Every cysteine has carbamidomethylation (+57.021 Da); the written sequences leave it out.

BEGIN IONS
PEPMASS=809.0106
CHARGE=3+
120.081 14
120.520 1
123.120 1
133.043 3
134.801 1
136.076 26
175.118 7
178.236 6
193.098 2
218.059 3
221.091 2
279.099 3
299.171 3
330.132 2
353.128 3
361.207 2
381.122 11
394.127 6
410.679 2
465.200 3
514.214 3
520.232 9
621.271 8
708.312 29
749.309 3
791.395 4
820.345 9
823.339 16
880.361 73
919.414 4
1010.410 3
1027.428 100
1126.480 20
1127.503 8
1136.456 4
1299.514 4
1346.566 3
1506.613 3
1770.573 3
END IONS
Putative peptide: YDDVQQAVCGYVFGDSTCGQR - 99%
Mods: only the fixed ones | Molecular formula: C101H149N29O37S2 | Calculated monoisotopic mass: 2424.0111 Da | Error: -0.4 ppm | Backbone bonds with an ion: 15 of 20 | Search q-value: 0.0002 | Taxon: Trichoplusia ni | Precursor neutral mass: 2424.010 Da | Residues the ladder does not order: Y1-D2, V4-Q6, C18-Q20
Identified fragments:
175.118  y1
520.232  y4
621.271  y5
708.312  y6
823.339  y7
880.361  y8
1027.428  y9
514.214  y9 2+
1126.480  y10
1346.566  y12
1506.613  y13
279.099  b2
394.127  b3
749.309  b6
820.345  b7
919.414  b8
1136.456  b10
1299.514  b11
1010.410  y9-NH3
193.098  int GY-CO
218.059  int CG
221.091  int GY
299.171  int QAV
381.122  int CGY
120.081  F immonium
133.043  C(cam) immonium
136.076  Y immonium

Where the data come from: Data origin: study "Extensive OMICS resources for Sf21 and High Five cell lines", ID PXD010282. Species listed for the study: Spodoptera frugiperda and Trichoplusia ni. Conditions of this sample: strain: High Five; material: cells; extract: tryptic peptides, high pH reversed-phase prefractionated; method: MaxQuant Andromeda peak list, HCD FTMS. Peptides were generated by digestion with trypsin. The software merged each recognised isotope cluster into one peak at charge 1.